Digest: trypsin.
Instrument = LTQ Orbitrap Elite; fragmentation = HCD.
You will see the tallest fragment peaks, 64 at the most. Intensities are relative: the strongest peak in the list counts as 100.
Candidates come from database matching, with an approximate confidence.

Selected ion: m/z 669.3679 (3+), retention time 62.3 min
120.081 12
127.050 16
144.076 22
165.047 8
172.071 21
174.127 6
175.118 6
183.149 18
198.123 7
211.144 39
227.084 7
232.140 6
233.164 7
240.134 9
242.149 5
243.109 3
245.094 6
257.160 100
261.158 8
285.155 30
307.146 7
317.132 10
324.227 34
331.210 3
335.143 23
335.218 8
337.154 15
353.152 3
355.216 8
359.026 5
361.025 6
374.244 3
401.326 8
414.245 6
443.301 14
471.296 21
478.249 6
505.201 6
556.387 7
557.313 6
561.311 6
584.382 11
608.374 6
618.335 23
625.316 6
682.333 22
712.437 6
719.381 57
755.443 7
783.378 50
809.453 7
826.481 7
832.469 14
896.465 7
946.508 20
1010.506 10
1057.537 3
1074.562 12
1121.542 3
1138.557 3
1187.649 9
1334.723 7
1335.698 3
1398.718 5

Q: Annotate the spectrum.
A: {"y1 +R": 175.118, "y2 +G": 232.140, "y3 +V": 331.210, "y5 +FM(+15.99)": 625.316, "y6 +G": 682.333, "y7 +T": 783.378, "y8 +I": 896.465, "y9 +N": 1010.506, "y10 +Q": 1138.557, "y12 +FL": 1398.718, "b1 +(+57.02)-N": 172.071, "b2 +I": 285.155, "b5 +PLL": 608.374, "b6 +F": 755.443, "y4-CH4SO": 414.245, "y5-CH4SO": 561.311, "y6-CH4SO": 618.335, "y7-CH4SO": 719.381, "y8-CH4SO": 832.469, "y9-CH4SO": 946.508, "y10-CH4SO": 1074.562, "y10-NH3": 1121.542, "y11-CH4SO": 1187.649, "y12-CH4SO": 1334.723, "a1": 144.076, "a2": 257.160, "int. IPL": 324.227, "int. LLF": 374.244, "int. PLLF": 471.296, "int. PLLFL": 584.382, "int. PLLFLQ": 712.437, "imm. F": 120.081}

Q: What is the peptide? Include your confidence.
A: (+57.02)-NIPLLFLQNITGFM(+15.99)VGR (90%)

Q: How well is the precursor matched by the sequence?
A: A theoretical m/z of 669.3679 puts the error at 0.0 ppm.

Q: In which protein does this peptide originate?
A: Methylcrotonoyl-CoA carboxylase beta chain, mitochondrial (MCCC2, Q9HCC0), residues 395 to 411.